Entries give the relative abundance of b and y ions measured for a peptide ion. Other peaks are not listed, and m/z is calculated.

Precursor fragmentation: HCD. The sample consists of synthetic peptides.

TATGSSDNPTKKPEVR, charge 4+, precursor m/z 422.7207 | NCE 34
173.092 410 b2
175.119 140 y1
250.645 100 y4++
274.140 20 b3
274.187 509 y2
314.692 40 y5++
318.863 150 y8+++
356.877 10 y9+++
378.740 60 y6++
403.230 60 y3
424.230 20 y11+++
429.264 150 y7++
453.241 30 y12+++
472.248 20 y13+++
477.790 509 y8++
500.283 999 y4
534.812 230 y9++
592.325 120 y10++
628.378 390 y5
635.841 280 y11++
679.357 260 y12++
707.868 330 y13++
756.473 170 y6
857.520 100 y7
954.573 170 y8
1068.616 10 y9

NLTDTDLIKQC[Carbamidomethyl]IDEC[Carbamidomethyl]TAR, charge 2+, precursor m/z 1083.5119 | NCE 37
175.119 360 y1
228.134 529 b2
246.156 50 y2
329.182 200 b3
444.209 110 b4
507.234 330 y4
545.257 50 b5
636.277 879 y5
640.790 90 y10++
660.284 250 b6
697.332 60 y11++
751.304 260 y6
773.368 160 b7
864.388 180 y7
969.948 50 y16++
1024.419 500 y8
1152.477 539 y9
1280.572 999 y10
1393.656 300 y11
1506.740 130 y12
1722.815 50 y14
1837.842 60 y15

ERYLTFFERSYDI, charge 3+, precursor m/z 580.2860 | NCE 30
132.102 260 y1
143.579 30 b2++
247.129 150 y2
332.177 40 b5++
449.214 60 b3
562.298 120 b4
663.346 190 b5
665.333 120 b10++
746.865 130 b11++
782.368 200 y6
804.378 999 b12++
810.414 180 b6
929.436 240 y7
1076.505 40 y8

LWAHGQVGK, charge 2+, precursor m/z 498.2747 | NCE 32
147.113 110 y1
204.134 260 y2
283.148 20 b5++
300.171 400 b2
303.203 110 y3
313.174 350 y6++
348.693 290 y7++
371.208 40 b3
431.261 50 y4
441.733 400 y8++
488.283 490 y5
508.267 50 b4
565.288 30 b5
625.342 480 y6
693.347 110 b6
696.379 999 y7
792.415 60 b7
849.437 40 b8
882.458 150 y8

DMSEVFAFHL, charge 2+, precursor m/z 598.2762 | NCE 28
132.102 110 y1
247.075 539 b2
269.161 769 y2
334.107 180 b3
416.229 260 y3
463.149 180 b4
475.243 70 y8++
487.266 340 y4
562.218 70 b5
634.335 769 y5
733.403 589 y6
862.446 300 y7
949.478 999 y8

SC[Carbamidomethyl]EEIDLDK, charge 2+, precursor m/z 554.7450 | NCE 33
147.113 220 y1
248.070 599 b2
262.140 290 y2
302.171 10 y5++
375.224 280 y3
377.113 110 b3
490.251 370 y4
506.155 90 b4
511.229 160 y8++
603.335 330 y5
619.239 10 b5
732.377 480 y6
861.420 999 y7
1021.451 30 y8

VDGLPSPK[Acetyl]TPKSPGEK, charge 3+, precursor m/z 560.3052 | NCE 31
147.113 40 y1
215.103 140 b2
272.124 450 b3
276.155 10 y2
385.208 30 b4
430.230 90 y4
507.285 20 y9++
517.262 40 y5
555.811 999 y10++
569.293 10 b6
599.327 170 y11++
645.357 10 y6
647.854 989 y12++
704.396 20 y13++
732.906 60 y14++
742.409 140 y7
790.420 50 y15++
843.457 100 y8
1013.563 20 y9
1110.615 100 y10
1197.647 20 y11
1294.700 20 y12

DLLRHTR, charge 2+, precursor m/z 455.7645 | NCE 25
175.119 125 y1
398.251 999 y6++
413.226 62 y3
736.410 62 b6

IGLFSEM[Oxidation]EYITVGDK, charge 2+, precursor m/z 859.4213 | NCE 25
147.113 59 y1
171.113 88 b2
262.140 59 y2
284.197 500 b3
319.161 676 y3
418.230 235 y4
431.265 147 b4
518.297 29 b5
519.277 588 y5
600.776 29 y10++
632.361 176 y6
644.292 88 y11++
647.340 59 b6
717.826 617 y12++
774.369 264 y13++
794.375 59 b7
795.425 206 y7
802.879 118 y14++
923.418 59 b8
924.467 206 y8
1071.503 323 y9
1086.481 118 b9
1199.565 147 b10
1200.545 353 y10
1287.577 999 y11
1300.613 29 b11
1399.681 29 b12
1434.646 323 y12
1604.751 59 y14

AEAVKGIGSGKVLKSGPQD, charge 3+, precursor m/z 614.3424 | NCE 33
134.045 77 y1
201.087 999 b2
262.103 58 y2
272.124 922 b3
359.156 307 y3
371.193 173 b4
416.178 135 y4
486.280 38 y9++
499.287 38 b5
499.785 58 b11++
503.210 211 y5
514.790 38 y10++
549.319 288 b12++
556.309 115 b6
558.306 58 y11++
586.817 115 y12++
605.861 96 b13++
631.305 403 y6
643.359 58 y13++
669.393 192 b7
669.909 96 b14++
671.870 557 y14++
713.425 38 b15++
726.414 77 b8
735.917 864 y15++
741.936 58 b16++
744.389 768 y7
785.452 269 y16++
813.446 58 b9
820.970 557 y17++
843.457 538 y8
854.491 38 b18++
870.468 96 b10
885.491 58 y18++
971.552 38 y9
998.563 77 b11
1028.573 38 y10
1172.627 77 y12
1342.733 38 y14

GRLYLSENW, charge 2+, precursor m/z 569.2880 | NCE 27
205.097 659 y1
214.130 50 b2
319.140 370 y2
327.214 40 b3
345.700 20 b6++
448.183 20 y3
467.243 20 b8++
490.277 200 b4
535.215 50 y4
603.361 609 b5
648.299 20 y5
690.393 360 b6
819.436 909 b7
924.446 10 y7
933.479 999 b8

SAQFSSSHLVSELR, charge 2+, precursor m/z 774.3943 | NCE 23
159.076 130 b2
175.119 160 y1
287.135 589 b3
288.203 979 y2
434.203 280 b4
504.278 999 y4
557.796 210 y10++
603.346 869 y5
631.330 589 y11++
695.360 809 y12++
716.430 609 y6
853.489 280 y7
940.521 569 y8
945.442 340 b9
1027.553 939 y9
1044.511 829 b10
1114.585 989 y10
1260.585 290 b12
1261.654 719 y11

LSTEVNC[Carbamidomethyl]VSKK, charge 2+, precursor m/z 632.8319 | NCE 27
147.113 147 y1
201.123 200 b2
275.208 95 y2
302.171 42 b3
362.240 137 y3
417.729 42 y7++
431.214 95 b4
482.250 84 y8++
530.282 42 b5
532.774 999 y9++
576.290 841 y10++
621.339 116 y5
735.382 484 y6
834.450 421 y7
963.493 263 y8
990.456 32 b9
1064.541 358 y9
1118.551 32 b10
1151.573 147 y10